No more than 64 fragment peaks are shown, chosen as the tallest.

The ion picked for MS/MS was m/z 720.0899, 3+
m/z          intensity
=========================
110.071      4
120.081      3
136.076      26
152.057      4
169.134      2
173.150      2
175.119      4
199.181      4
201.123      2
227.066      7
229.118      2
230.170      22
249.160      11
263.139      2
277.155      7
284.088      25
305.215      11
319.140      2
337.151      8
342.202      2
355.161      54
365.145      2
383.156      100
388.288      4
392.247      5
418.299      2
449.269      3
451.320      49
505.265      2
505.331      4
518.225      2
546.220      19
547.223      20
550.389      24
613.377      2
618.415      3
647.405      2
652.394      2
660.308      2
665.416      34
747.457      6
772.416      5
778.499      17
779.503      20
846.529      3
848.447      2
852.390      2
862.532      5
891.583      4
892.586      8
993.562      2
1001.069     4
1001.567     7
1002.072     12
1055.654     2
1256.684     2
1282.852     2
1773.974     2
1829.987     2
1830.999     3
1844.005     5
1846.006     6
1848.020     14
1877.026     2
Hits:
  (tmtpro)-SLIEVYMRPLSNK(tmtpro) [99%]
Elemental formula: C85[13C]14H166N20[15N]4O26S; Mass error: +0.1 ppm; Bonds covered: 8 of 12; From protein: Alpha-N-acetylgalactosaminidase (NAGA, P17050); Species: Homo sapiens; Precursor neutral mass: 2157.248 Da; Residues whose order the peaks leave open: Y6-R8, P9-L10, S11-N12
Assigned peaks: 451.320: y1; 136.076: imm Y; 305.215: cleaved tag; 747.457: b4; 862.532: y5; 392.247: b1; 505.331: b2; 846.529: b5; 618.415: b3; 652.394: y3

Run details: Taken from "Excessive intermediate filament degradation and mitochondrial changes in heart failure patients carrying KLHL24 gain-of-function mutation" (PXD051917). The sample was obtained from Homo sapiens. Proteins were proteolysed with trypsin. Acquired on Orbitrap Exploris 480 with HCD.